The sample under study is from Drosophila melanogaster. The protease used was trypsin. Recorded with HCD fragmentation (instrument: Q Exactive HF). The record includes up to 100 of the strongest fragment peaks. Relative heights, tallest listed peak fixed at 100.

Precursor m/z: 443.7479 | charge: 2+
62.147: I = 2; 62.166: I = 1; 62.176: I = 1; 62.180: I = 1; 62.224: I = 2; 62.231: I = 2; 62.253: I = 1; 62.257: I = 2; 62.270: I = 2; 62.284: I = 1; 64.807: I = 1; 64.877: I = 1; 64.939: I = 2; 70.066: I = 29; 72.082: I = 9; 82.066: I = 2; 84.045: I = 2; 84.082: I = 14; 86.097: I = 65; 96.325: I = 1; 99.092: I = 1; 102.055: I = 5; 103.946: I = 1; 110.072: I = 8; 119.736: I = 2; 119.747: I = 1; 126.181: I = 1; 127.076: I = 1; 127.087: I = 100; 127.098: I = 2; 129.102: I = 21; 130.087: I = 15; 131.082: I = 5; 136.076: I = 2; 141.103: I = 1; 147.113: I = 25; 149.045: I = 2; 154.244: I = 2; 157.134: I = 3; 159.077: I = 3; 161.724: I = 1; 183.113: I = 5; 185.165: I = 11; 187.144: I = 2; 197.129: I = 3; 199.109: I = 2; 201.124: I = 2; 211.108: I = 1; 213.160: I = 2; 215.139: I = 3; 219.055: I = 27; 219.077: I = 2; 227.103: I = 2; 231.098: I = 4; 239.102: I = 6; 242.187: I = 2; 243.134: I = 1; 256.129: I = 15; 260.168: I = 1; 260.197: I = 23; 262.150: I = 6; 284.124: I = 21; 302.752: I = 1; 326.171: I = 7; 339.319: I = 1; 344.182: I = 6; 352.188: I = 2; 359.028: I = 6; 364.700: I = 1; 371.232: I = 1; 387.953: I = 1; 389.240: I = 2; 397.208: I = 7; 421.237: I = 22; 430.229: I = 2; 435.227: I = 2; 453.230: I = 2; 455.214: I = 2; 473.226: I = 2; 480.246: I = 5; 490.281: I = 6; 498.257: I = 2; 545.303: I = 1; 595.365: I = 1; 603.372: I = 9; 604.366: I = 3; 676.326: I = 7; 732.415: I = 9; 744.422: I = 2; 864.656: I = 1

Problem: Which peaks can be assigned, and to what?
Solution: y1 +K (147.113), y2 +I (260.197), y3 +E (389.240), y5 +LT (603.372), y6 +E (732.415), b2 +[Carbamidomethyl]-PE (284.124), b3 +L (397.208), b4 +T (498.257), y1-H2O (129.102), y1-NH3 (130.087), y2-H2O (242.187), y3-H2O (371.232), b4-H2O (480.246), a1 (127.087), a2 (256.129), internal LT-CO (187.144), internal LT-H2O (197.129), internal LT (215.139), internal TE (231.098), internal EL (243.134), internal ELT-H2O (326.171), internal ELT (344.182), internal ELTE (473.226), imm(P) (70.066), imm(E-H2O) (84.045), imm(K-NH3) (84.082), imm(L/I) (86.097), imm(E) (102.055)

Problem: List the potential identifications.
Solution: [Carbamidomethyl]-PELTEIK, probability 90%